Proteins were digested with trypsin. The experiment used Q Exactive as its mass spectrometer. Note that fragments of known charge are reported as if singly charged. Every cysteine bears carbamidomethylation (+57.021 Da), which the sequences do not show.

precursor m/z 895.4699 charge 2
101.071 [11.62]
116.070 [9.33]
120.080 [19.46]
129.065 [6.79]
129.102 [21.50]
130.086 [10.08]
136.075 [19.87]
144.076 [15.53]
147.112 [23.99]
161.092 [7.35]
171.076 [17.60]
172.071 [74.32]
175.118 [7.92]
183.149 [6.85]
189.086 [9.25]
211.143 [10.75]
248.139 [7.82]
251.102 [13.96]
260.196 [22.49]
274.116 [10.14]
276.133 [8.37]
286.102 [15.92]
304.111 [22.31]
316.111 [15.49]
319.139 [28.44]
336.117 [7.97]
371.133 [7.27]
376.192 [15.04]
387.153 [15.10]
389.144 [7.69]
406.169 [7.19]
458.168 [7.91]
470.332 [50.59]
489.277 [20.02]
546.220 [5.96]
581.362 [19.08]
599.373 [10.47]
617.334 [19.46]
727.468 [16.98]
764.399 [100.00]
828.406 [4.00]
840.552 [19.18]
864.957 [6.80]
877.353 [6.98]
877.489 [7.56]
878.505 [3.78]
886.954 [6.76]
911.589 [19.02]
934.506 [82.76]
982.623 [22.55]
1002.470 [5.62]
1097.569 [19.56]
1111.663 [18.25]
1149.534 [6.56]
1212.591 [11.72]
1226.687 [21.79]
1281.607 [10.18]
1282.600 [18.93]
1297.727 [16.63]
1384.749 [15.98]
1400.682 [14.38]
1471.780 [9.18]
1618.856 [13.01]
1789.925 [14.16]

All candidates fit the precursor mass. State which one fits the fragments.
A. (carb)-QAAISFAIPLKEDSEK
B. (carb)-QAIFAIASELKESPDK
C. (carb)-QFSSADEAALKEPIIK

Answer: C

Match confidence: 0.90
Labelled peaks: b1 = 172.07; y4 = 470.33; b2 = 319.14; y1 = 147.11; y9 = 982.62; y2 = 260.20; y11 = 1226.69; y1-H2O = 129.10; immonium F = 120.08; y7 = 840.55; y5-H2O = 581.36; y8 = 911.59; y10 = 1111.66; y6 = 727.47; y12 = 1297.73; y13 = 1384.75; a1 = 144.08; int. ADE = 316.11; precursor = 1789.93; y15 = 1618.86; immonium Q = 101.07; int. PI = 211.14; y5 = 599.37; y1-NH3 = 130.09; y14 = 1471.78; b3-NH3 = 389.14; b3 = 406.17; int. PI-CO = 183.15; precursor-NH3++ = 886.95